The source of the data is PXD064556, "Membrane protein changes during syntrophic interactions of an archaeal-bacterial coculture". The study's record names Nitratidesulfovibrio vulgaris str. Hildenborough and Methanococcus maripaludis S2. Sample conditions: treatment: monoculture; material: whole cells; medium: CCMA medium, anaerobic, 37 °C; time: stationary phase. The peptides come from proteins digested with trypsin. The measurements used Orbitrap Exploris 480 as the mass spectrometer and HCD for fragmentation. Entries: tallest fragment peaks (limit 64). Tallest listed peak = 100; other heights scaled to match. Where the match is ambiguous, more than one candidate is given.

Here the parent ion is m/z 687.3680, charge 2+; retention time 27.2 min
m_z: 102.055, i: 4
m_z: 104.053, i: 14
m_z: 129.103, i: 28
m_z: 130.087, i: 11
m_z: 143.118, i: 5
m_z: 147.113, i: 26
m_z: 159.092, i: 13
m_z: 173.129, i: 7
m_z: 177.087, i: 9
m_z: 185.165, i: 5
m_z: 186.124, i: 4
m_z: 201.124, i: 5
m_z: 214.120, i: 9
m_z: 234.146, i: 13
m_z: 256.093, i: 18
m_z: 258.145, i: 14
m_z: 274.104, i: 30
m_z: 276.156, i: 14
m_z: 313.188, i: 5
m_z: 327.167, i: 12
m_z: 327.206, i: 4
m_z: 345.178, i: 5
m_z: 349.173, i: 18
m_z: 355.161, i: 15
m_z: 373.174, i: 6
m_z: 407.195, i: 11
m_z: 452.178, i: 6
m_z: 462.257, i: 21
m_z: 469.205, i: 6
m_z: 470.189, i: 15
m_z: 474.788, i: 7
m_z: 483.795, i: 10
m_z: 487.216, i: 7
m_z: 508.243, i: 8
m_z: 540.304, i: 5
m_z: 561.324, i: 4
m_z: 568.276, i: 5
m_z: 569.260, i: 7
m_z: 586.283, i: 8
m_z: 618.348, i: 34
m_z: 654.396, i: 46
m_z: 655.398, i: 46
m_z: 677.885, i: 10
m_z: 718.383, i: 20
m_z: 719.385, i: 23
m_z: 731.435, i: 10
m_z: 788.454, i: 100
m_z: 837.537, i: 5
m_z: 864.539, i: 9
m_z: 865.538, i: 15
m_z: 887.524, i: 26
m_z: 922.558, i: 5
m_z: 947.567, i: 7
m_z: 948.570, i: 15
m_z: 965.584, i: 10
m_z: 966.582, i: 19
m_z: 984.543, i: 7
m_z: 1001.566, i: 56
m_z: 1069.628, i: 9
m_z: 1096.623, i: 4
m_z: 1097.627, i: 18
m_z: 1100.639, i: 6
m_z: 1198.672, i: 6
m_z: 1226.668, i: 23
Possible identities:
  GDTVNVGIGVIDSK, 99%
Modified residues: none; Chemical formula: C58H100N16O22; Error: +1.2 ppm; Share of listed intensity explained: 55%; Protein match: Digeranylgeranylglycerophospholipid reductase (MMP0388, Q6M083); Protein positions: 213-226; Organism: Methanococcus maripaludis; Neutral mass: 1372.721 Da
Labelled peaks: 147.113 y1, 234.146 y2, 349.173 y3, 462.257 y4, 561.324 y5, 618.348 y6, 731.435 y7, 788.454 y8, 887.524 y9, 1001.566 y10, 1100.639 y11, 274.104 b3, 373.174 b4, 487.216 b5, 586.283 b6, 129.103 y1-H2O, 130.087 y1-NH3, 984.543 y10-NH3, 256.093 b3-H2O, 355.161 b4-H2O, 469.205 b5-H2O, 470.189 b5-NH3, 568.276 b6-H2O, 569.260 b6-NH3, 345.178 a4, 173.129 int. TV-CO, 186.124 int. VN-CO, 201.124 int. TV, 214.120 int. VN, 313.188 int. VNV, 327.206 int. VGIG
Looks chimeric with: GIVRIDPLTMEK/2 at m/z 686.39, with 276.156 y2, 407.195 y3, 508.243 y4, 654.396 b6, 718.383 y6, 965.584 b9, 1096.623 b10